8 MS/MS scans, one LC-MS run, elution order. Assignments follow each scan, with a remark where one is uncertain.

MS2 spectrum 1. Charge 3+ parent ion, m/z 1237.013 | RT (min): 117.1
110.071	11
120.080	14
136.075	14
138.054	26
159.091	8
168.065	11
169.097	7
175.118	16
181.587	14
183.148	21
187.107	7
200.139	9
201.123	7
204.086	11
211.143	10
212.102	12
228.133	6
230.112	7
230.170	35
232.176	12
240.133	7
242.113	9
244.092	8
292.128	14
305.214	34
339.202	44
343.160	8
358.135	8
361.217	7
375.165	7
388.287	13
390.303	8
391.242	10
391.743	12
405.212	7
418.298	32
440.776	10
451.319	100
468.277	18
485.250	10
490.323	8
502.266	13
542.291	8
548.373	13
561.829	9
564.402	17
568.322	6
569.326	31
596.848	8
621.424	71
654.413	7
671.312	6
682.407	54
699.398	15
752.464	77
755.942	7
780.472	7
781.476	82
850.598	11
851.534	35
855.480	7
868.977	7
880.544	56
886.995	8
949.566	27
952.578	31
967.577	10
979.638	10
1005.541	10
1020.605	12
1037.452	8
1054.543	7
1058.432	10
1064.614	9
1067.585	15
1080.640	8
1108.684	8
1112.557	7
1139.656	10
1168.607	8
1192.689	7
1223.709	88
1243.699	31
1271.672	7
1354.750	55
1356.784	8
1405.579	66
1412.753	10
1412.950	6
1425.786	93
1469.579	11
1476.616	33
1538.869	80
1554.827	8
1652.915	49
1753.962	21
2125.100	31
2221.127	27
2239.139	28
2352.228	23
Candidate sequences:
1. (tmtpro)-LK(tmtpro)EEDMALNTQQDNILYQTVMGLK(tmtpro) picked at isotope +1 | secure
Ions assigned: imm(Y) (136.075), internal LN-CO (200.139), internal TV (201.123), internal TQ-H2O (212.102), internal LN (228.133), internal TQ (230.112), internal QD (244.092), internal YQ (292.128), tag ion (305.214), internal DNI (343.160), internal QDN (358.135), a(1) (390.303), internal LYQ (405.212), b(1) (418.298), y(1) (451.319), y(6)-NH3 2+ (468.277), b(3) 2+ (490.323), y(2) (564.402), y(3) (621.424), y(4) (752.464), b(2) (850.598), y(5) (851.534), b(10)-NH3 2+ (868.977), y(6) (952.578), b(3) (979.638), b(12) 2+ (1005.541), b(13)-NH3 2+ (1054.543), y(7) (1080.640), b(4) (1108.684), b(5) (1223.709), y(8) (1243.699), b(6) (1354.750), y(9) (1356.784), b(7) (1425.786), b(8) (1538.869), b(9) (1652.915), b(10) (1753.962), b(13) (2125.100), b(14)-H2O (2221.127), b(14) (2239.139), b(15) (2352.228)

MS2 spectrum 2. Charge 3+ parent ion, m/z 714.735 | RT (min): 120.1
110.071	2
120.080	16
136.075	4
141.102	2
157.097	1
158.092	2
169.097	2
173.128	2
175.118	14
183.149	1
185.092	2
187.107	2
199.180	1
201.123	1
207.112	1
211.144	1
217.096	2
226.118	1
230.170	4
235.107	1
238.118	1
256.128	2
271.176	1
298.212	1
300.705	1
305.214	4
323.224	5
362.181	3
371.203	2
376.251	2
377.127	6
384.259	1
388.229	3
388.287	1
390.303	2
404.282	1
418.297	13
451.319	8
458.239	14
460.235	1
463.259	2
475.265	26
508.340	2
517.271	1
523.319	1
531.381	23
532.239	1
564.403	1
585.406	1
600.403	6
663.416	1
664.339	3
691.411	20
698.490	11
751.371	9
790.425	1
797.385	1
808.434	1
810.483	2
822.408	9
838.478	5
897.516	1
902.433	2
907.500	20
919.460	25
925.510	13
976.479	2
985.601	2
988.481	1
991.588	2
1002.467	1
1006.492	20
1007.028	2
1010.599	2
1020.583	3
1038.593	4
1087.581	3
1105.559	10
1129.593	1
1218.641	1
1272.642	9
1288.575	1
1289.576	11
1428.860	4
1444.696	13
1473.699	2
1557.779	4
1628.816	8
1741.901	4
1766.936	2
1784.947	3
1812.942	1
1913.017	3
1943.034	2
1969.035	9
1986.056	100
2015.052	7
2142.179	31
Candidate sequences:
1. (tmtpro)-AFLQGGQEATDIALLLR + a sodium ion in place of a proton (+21.982 Da) (site open) | uncertain
Ions assigned: imm(F) (120.080), y(1)-NH3 (158.092), y(1) (175.118), y(2)-NH3 (271.176), tag ion (305.214), b(1) (376.251), y(3)-NH3 (384.259), b(2) (523.319), y(5) (585.406), y(6) (698.490), y(9) (985.601), b(11) (1444.696), b(12) (1557.779), b(13) (1628.816), b(14) (1741.901), y(16) (1766.936), precursor (2142.179)

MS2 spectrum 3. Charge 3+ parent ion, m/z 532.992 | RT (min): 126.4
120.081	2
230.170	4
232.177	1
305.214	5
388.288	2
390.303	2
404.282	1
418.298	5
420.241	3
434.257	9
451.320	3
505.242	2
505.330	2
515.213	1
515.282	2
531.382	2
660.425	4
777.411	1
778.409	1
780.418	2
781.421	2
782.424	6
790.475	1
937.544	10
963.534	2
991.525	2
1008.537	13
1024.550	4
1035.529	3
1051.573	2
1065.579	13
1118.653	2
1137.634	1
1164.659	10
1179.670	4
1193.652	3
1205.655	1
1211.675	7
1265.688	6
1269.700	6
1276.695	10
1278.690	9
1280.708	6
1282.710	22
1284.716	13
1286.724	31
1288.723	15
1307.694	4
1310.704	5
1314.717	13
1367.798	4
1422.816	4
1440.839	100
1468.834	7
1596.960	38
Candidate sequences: none found

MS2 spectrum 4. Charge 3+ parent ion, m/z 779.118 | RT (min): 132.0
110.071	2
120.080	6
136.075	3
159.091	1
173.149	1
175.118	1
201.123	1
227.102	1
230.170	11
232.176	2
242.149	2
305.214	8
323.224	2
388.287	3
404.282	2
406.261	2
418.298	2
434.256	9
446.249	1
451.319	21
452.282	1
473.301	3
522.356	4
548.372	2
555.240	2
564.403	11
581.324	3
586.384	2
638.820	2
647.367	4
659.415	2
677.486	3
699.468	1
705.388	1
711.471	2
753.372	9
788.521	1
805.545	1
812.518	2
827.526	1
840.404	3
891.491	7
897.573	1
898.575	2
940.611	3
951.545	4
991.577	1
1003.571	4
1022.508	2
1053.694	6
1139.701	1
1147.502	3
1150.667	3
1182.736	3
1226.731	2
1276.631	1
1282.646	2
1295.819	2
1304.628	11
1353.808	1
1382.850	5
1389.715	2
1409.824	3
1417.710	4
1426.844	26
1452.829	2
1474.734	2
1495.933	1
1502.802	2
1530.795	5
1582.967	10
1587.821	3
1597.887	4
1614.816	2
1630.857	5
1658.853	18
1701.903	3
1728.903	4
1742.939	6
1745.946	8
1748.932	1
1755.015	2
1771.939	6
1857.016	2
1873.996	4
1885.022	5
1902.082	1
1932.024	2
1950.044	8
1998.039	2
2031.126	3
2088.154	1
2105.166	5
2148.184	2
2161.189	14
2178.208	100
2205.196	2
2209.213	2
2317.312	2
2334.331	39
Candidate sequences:
1. (tmtpro)-EFGDSLSLEILQIIK(tmtpro) plus a sodium ion in place of a proton (+21.982 Da), site not determined | probable
Ions assigned: imm(F) (120.080), tag ion (305.214), a(1) (406.261), b(1) (434.256), y(1) (451.319), y(2) (564.403), b(2) (581.324), y(3) (677.486), b(4) (753.372), y(4)-NH3 (788.521), y(4) (805.545), b(5) (840.404), y(14) 2+ (951.545), b(7)-H2O (1022.508), y(7) (1182.736), a(9) (1276.631), y(8) (1295.819), b(9) (1304.628), y(9) (1382.850), a(10) (1389.715), b(10) (1417.710), y(10) (1495.933), a(11) (1502.802), b(11) (1530.795), y(11) (1582.967), a(12) (1630.857), b(12) (1658.853), y(13) (1755.015), b(13) (1771.939), a(14) (1857.016), b(14) (1885.022), y(14) (1902.082)

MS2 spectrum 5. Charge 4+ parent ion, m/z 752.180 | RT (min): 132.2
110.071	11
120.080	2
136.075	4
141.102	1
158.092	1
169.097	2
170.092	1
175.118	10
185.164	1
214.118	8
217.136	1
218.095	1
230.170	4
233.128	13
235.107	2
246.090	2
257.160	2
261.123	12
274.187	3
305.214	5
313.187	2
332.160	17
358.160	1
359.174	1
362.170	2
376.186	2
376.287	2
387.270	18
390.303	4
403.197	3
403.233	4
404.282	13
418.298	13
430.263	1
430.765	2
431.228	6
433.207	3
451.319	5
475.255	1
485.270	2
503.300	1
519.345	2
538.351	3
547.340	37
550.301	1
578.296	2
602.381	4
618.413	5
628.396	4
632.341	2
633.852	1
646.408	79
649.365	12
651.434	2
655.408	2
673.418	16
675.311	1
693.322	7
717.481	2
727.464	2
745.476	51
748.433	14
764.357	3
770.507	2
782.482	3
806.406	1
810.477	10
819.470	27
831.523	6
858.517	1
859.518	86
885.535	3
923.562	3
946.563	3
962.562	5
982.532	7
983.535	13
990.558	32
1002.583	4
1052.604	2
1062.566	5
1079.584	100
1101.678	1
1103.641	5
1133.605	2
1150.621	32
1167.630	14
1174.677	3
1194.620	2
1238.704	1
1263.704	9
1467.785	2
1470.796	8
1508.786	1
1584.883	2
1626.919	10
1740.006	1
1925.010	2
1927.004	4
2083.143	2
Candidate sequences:
1. (tmtpro)-VPTAHLEDVLPLAEDITTILSK(tmtpro) and a sodium ion in place of a proton (+21.982 Da), position not fixed by the fragments | uncertain
Ions assigned: imm(H) (110.071), tag ion (305.214), a(1) (376.287), b(1) (404.282), y(1) (451.319), y(2) (538.351), b(3) (602.381), b(9) 2+ (633.852), y(3) (651.434), b(4)-H2O (655.408), b(4) (673.418), a(5) (782.482), b(5) (810.477), b(6) (923.562), b(7) (1052.604), b(8) (1167.630), y(12) (1626.919), y(13) (1740.006), b(15) (1927.004), y(16) (2083.143)

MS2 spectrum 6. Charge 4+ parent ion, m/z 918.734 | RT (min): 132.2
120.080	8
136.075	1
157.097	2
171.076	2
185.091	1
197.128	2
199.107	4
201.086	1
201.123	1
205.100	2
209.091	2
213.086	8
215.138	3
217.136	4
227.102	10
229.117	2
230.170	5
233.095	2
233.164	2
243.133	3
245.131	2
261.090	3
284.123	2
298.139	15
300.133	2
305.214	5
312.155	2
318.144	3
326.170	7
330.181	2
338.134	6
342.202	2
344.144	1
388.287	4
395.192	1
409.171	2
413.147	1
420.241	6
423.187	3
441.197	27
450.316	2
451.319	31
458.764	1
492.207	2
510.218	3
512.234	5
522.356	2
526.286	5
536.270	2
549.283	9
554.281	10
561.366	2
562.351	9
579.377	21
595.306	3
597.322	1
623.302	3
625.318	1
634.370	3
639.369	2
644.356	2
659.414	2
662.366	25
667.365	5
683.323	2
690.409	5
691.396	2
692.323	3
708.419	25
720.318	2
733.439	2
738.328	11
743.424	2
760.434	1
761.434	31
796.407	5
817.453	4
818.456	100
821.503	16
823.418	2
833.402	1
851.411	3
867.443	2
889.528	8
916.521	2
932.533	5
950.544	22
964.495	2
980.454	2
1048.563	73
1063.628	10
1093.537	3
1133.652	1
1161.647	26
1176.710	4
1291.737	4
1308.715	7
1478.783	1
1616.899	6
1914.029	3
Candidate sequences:
1. (tmtpro)-DELVGVMIFSTMEPEAPDLDLIEIEQK(tmtpro) picked at isotope +2 | secure
Ions assigned: imm(F) (120.080), internal VG (157.097), internal PD-CO (185.091), internal EP-CO (199.107), internal EA (201.086), internal DL-CO (201.123), internal TM-CO (205.100), internal EP-H2O (209.091), internal PD (213.086), internal EL-CO (215.138), internal MI-CO (217.136), internal EP (227.102), internal DL (229.117), internal TM (233.095), internal EL (243.133), internal MI (245.131), internal ME (261.090), internal APD (284.123), internal PEA (298.139), tag ion (305.214), internal PDL (326.170), internal ELV (342.202), internal DLD (344.144), internal PEAP (395.192), b(1) (420.241), internal PDLD (441.197), y(1) (451.319), internal PEAPD (510.218), b(2) (549.283), internal PDLDL (554.281), y(2)-H2O (561.366), y(2)-NH3 (562.351), y(2) (579.377), internal PEAPDL (623.302), a(3) (634.370), b(3)-H2O (644.356), b(3) (662.366), internal PDLDLI (667.365), y(3)-H2O (690.409), y(3)-NH3 (691.396), y(3) (708.419), a(4) (733.439), b(4)-H2O (743.424), y(10) 2+ (760.434), b(4) (761.434), b(5) (818.456), y(4) (821.503), y(5)-H2O (932.533), y(5) (950.544), b(7) (1048.563), y(6) (1063.628), a(8) (1133.652), b(8) (1161.647), y(7) (1176.710), y(8) (1291.737), b(9) (1308.715), b(11)-H2O (1478.783), y(11) (1616.899), y(14) (1914.029)

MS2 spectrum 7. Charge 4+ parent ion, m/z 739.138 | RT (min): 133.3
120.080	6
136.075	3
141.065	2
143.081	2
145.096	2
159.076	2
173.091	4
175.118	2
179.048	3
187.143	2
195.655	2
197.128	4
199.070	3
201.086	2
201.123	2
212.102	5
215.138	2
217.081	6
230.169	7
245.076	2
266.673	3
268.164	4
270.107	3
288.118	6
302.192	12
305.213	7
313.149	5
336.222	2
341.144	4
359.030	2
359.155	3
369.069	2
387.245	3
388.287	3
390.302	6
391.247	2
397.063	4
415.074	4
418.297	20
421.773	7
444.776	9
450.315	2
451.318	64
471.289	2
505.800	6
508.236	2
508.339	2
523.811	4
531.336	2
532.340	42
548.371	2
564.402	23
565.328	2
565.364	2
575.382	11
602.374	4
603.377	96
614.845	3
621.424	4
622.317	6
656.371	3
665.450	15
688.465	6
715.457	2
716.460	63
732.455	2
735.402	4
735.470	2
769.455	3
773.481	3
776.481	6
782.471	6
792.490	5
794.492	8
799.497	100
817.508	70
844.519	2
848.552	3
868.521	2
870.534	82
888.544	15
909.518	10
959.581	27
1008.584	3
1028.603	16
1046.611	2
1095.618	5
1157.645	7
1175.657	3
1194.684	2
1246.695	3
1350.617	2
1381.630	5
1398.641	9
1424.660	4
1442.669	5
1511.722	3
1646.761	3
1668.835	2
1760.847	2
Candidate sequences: unidentified

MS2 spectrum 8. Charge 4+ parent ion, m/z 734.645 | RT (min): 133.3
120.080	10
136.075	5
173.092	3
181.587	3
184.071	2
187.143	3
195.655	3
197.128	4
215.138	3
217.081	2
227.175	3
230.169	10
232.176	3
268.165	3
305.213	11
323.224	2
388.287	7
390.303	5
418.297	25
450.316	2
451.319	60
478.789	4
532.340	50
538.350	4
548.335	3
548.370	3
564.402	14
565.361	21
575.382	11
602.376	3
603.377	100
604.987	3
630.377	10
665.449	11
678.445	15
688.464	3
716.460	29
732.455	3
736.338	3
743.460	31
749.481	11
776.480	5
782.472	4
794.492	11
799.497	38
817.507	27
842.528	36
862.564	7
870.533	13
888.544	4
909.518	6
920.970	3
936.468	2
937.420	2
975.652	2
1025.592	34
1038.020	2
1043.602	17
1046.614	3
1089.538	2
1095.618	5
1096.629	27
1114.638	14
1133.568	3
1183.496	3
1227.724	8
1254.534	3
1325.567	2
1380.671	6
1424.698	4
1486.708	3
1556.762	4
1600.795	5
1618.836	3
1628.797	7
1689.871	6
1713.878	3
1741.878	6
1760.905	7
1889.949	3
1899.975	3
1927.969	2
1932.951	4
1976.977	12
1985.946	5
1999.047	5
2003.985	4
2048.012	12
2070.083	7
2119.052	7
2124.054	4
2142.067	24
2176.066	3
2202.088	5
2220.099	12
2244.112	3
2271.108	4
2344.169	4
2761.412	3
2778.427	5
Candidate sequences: no reliable match

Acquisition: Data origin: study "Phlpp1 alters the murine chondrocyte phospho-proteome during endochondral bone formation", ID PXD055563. Derived from Mus musculus. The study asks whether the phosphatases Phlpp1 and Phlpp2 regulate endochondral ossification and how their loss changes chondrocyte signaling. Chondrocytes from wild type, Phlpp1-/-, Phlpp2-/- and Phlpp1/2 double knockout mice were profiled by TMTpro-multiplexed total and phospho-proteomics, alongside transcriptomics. The sample: material: chondrocytes; extract: total protein (unenriched); fraction: 11. Digest: trypsin. For these measurements the instrument was Orbitrap Fusion Lumos.